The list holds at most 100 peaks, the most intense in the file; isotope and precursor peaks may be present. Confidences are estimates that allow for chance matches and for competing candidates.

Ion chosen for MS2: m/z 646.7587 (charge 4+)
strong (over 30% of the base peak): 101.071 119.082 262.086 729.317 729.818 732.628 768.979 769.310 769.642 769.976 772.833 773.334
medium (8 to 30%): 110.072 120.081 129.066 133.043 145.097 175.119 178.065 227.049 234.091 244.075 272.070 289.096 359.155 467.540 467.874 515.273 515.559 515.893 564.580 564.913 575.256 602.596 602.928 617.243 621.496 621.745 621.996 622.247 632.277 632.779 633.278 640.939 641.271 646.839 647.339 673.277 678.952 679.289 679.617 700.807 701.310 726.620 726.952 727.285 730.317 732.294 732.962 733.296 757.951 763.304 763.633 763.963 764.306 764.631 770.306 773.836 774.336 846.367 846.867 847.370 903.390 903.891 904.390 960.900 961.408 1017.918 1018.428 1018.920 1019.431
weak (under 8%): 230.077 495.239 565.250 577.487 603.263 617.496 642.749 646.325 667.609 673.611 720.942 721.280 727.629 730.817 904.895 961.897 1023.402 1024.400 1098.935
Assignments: y1 at 175.12, y4 at 515.27, y8²⁺ at 495.24, y9²⁺ at 575.26, y10²⁺ at 632.28, y11²⁺ at 700.81, y11³⁺ at 467.54, y12²⁺ at 729.32, y13²⁺ at 772.83, y13³⁺ at 515.56, y14²⁺ at 846.37, y14³⁺ at 564.58, y15²⁺ at 903.39, y15³⁺ at 602.60, y16²⁺ at 960.90, y16³⁺ at 640.94, y17²⁺ at 1017.92, y17³⁺ at 678.95, y18³⁺ at 732.29, y20⁴⁺ at 621.50, b2 at 262.09, b2-H2O at 244.08, a2 at 234.09, internal ND at 230.08, internal C(cam)Q at 289.10, Imm-Q at 101.07, Imm-H at 110.07, Imm-F at 120.08, Imm-C(cam) at 133.04, y11³⁺+i at 467.87, y13³⁺+i at 515.89, y14³⁺+i at 564.91, y14³⁺+2i at 565.25, y15³⁺+i at 602.93, y15³⁺+2i at 603.26, y20⁴⁺+i at 621.75, y20⁴⁺+2i at 622.00, y20⁴⁺+3i at 622.25, y10²⁺+i at 632.78, y10²⁺+2i at 633.28, y16³⁺+i at 641.27, y17³⁺+i at 679.29, y11²⁺+i at 701.31, y12²⁺+i at 729.82, y12²⁺+2i at 730.32, y12²⁺+3i at 730.82, y18³⁺+i at 732.63, y18³⁺+2i at 732.96, y18³⁺+3i at 733.30, y13²⁺+i at 773.33, y13²⁺+2i at 773.84, y13²⁺+3i at 774.34, y14²⁺+i at 846.87, y14²⁺+2i at 847.37, y15²⁺+i at 903.89, y15²⁺+2i at 904.39, y15²⁺+3i at 904.90, y16²⁺+i at 961.41, y17²⁺+i at 1018.43
Putative IDs:
1. TC(cam)QC(cam)NDNFSGHNC(cam)GTC(cam)RPGWR	0.99
Mods: carbamidomethylation on C2, carbamidomethylation on C4, carbamidomethylation on C13 and carbamidomethylation on C16
Cleavages seen: 15 of 20
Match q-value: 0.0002
Source protein: 5,6-dihydroxyindole-2-carboxylic acid oxidase (Tyrp1, P07147)
Residues: 98-118
Observed mass: 2583.006 Da
Order not shown by the fragments: G14-R17, P18-W20

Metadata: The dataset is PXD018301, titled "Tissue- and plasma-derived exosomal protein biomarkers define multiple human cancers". The study covers Homo sapiens and Mus musculus. The proteins were cleaved with trypsin. The method of fragmentation was HCD.